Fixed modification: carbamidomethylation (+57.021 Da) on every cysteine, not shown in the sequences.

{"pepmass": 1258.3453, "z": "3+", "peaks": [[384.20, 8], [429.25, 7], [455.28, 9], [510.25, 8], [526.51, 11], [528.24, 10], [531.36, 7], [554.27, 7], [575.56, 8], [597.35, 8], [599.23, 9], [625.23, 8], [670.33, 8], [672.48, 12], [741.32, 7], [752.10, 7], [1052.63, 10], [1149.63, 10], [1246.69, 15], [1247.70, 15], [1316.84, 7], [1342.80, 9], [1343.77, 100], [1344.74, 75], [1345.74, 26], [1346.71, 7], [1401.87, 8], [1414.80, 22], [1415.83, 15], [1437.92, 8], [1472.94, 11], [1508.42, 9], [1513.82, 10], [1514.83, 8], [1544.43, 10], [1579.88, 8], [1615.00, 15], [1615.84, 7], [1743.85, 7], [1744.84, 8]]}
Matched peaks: none made
Putative peptide: unassigned
Precursor neutral mass: 3772.014 Da

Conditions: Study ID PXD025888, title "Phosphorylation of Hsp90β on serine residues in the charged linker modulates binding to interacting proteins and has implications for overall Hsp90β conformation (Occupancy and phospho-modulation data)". Source species: Homo sapiens. The data come from Orbitrap Fusion. Fragment masses are of low resolution, good to about 0.5 m/z.